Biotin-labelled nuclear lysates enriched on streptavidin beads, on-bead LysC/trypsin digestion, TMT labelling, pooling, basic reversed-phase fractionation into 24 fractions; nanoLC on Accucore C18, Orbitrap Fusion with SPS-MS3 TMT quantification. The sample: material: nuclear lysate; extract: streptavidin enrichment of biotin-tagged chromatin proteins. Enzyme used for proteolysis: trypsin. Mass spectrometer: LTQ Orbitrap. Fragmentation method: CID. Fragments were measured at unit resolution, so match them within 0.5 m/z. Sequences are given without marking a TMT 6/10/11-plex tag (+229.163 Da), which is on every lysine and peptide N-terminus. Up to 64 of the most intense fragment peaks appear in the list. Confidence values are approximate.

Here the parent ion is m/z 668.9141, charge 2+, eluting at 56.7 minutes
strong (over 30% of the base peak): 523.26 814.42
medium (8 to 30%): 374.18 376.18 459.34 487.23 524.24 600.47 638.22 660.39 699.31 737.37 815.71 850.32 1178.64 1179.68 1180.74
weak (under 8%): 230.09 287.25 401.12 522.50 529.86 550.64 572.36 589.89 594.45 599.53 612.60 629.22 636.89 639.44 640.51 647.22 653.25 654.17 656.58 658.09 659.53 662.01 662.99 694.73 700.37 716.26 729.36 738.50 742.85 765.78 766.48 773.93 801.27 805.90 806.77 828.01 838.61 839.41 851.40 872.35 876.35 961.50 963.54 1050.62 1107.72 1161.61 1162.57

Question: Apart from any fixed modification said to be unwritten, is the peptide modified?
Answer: No, nothing to report.

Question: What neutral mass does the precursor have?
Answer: First m/z − 1.00728, then × 2: 1335.814 Da.

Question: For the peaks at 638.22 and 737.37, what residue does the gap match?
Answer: The gap amounts to 99.15; the matching residue is valine (V) at residue mass 99.07.

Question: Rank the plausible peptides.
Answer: GSILVDFK - 99%

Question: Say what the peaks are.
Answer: [(287.25, "b1"), (374.18, "b2"), (376.18, "y1"), (459.34, "a3"), (487.23, "b3"), (523.26, "y2"), (524.24, "y2 M+1"), (572.36, "a4"), (600.47, "b4"), (638.22, "y3"), (699.31, "b5"), (700.37, "b5 M+1"), (737.37, "y4"), (738.50, "y4 M+1"), (814.42, "b6"), (850.32, "y5"), (851.40, "y5 M+1"), (961.50, "b7"), (963.54, "y6"), (1050.62, "y7")]

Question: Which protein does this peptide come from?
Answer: DNA helicase MCM8 (MCM8, Q9UJA3), residues 119 to 126.